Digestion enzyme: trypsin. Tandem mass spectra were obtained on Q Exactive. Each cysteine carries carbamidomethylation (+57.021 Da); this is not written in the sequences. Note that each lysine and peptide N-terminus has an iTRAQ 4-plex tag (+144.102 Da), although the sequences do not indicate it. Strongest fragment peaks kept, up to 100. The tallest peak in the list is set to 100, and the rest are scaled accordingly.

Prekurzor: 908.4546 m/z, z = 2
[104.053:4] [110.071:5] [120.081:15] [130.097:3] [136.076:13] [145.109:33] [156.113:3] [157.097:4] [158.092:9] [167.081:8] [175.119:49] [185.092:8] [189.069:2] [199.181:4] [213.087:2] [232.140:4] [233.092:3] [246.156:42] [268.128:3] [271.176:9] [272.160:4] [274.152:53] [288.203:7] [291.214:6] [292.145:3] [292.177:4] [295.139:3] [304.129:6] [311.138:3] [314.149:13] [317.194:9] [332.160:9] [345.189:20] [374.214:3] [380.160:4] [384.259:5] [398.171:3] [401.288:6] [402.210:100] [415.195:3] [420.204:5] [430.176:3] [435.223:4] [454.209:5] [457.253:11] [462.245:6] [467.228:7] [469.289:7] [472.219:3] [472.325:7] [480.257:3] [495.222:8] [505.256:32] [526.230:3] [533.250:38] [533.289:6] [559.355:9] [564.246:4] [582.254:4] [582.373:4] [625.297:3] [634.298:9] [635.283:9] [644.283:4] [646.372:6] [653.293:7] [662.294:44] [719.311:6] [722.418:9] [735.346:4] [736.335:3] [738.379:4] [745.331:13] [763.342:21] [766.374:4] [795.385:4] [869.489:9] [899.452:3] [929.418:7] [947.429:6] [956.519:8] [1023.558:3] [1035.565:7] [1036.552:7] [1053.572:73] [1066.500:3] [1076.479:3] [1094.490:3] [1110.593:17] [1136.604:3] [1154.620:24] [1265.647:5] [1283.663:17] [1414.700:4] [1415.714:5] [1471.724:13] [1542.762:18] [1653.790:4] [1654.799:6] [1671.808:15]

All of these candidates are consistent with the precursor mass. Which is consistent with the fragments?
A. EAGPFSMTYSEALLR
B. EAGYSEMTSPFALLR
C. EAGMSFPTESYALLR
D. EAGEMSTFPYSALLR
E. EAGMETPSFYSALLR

Candidate E.

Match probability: 99%
Annotated peaks: 104.053 imm(M), 120.081 imm(F), 136.076 imm(Y), 145.109 intact tag, 157.097 PS-CO internal, 158.092 y1-NH3, 167.081 PS-H2O internal, 175.119 y1, 185.092 PS internal, 189.069 GM internal, 246.156 a1, 271.176 y2-NH3, 272.160 SAL internal, 274.152 b1, 288.203 y2, 311.138 FY internal, 314.149 PSF-H2O internal, 317.194 a2, 332.160 PSF internal, 345.189 b2, 374.214 a3, 380.160 SFY-H2O internal, 384.259 y3-NH3, 398.171 SFY internal, 401.288 y3, 402.210 b3, 435.223 YSAL internal, 472.325 y4, 495.222 PSFY internal, 505.256 a4, 533.250 b4, 559.355 y5, 582.254 PSFYS internal, 634.298 a5, 644.283 b5-H2O, 653.293 PSFYSA internal, 662.294 b5, 722.418 y6, 735.346 a6, 745.331 b6-H2O, 763.342 b6, 869.489 y7, 899.452 prec-H2O++, 929.418 b8-H2O, 947.429 b8, 956.519 y8, 1035.565 y9-H2O, 1036.552 y9-NH3, 1053.572 y9, 1066.500 a9, 1076.479 b9-H2O, 1094.490 b9, 1136.604 y10-H2O, 1154.620 y10, 1265.647 y11-H2O, 1283.663 y11, 1414.700 y12, 1415.714 y12 M+1, 1471.724 y13, 1542.762 y14